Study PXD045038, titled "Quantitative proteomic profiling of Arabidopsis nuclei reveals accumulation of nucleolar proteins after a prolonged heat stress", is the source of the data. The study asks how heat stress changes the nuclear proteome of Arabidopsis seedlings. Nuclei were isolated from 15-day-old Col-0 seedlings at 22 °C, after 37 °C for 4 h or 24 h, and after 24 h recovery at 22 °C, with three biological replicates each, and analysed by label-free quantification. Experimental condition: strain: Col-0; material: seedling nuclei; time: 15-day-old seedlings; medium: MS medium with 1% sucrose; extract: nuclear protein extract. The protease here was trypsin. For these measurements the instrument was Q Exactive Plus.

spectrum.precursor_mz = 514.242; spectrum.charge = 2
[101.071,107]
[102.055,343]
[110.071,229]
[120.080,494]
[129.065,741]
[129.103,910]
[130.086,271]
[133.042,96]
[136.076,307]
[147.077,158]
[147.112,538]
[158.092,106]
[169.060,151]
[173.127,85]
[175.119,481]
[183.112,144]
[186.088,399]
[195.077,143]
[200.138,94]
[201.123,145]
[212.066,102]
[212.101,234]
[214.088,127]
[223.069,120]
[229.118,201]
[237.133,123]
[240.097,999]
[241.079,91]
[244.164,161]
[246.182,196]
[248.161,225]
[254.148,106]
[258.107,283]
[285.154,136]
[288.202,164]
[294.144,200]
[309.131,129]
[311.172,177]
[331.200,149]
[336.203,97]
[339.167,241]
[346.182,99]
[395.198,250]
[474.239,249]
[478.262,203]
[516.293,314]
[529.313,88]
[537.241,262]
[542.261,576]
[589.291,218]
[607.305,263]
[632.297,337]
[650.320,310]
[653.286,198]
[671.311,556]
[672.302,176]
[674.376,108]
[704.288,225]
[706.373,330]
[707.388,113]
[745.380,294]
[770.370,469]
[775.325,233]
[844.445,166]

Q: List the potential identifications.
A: EQVEFM(+15.99)TK
Assignment confidence: high
Next best: none

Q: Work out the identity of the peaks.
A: Imm-Q 101.071 | a1 102.055 | Imm-F 120.080 | y1-H2O 129.103 | y1-NH3 130.086 | y1 147.112 | b2-H2O 240.097 | b2-NH3 241.079 | y2 248.161 | b2 258.107 | b3-H2O 339.167 | y3 395.198 | y4-CH4SO 478.262 | y4 542.261 | y5-CH4SO 607.305 | y5-H2O 653.286 | y5 671.311 | y6-CH4SO 706.373 | y6 770.370

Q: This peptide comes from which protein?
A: Aspartate aminotransferase, cytoplasmic isozyme 1 (ASP2, P46645), residues 361 to 368; the same sequence is also encoded elsewhere (other genes: 1).

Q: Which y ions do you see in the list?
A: y1, y2, y3, y4, y5 and y6.

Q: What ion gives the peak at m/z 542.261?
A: The identity of the m/z 542.261 peak is y4: the last 4 residues (FMTK), charge 1+.